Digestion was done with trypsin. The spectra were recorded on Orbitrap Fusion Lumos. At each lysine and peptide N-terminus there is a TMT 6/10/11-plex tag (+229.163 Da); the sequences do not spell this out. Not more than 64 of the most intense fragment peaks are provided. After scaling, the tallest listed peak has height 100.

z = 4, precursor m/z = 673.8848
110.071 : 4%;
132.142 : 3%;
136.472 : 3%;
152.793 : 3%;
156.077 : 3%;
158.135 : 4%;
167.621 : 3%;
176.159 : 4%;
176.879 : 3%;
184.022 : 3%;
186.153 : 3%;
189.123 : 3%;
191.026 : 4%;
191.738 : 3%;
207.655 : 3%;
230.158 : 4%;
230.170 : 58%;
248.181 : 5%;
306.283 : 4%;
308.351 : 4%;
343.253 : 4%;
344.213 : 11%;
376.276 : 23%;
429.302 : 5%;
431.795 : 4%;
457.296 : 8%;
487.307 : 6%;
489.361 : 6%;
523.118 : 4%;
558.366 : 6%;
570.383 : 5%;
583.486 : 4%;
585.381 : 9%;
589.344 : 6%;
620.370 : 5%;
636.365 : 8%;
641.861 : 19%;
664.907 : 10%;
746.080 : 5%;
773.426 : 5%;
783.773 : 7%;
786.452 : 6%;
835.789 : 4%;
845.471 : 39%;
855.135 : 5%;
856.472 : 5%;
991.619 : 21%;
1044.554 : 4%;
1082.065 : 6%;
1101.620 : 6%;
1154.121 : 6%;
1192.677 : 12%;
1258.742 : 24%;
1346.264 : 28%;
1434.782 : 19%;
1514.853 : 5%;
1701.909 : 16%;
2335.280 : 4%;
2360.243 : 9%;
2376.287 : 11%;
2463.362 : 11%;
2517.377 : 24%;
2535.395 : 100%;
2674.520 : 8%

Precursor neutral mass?
2691.510 Da, obtained as 4 × (m/z − 1.00728).

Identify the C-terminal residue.
K = lysine.

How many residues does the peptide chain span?
Its length is 15 residues.

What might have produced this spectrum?
NLLSEKDQEADEKEK
Conf.: confident

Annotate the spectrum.
y1 = 376.276, y3^2 = 431.795, y4 = 991.619, y6^2 = 589.344, y8 = 1434.782, y10^3 = 636.365, y13^3 = 746.080, y14^3 = 783.773, b1 = 344.213, b2 = 457.296, b3 = 570.383, b5 = 786.452, b7 = 1258.742, b11 = 1701.909, y2-H2O = 487.307, a2 = 429.302, tag ion = 230.170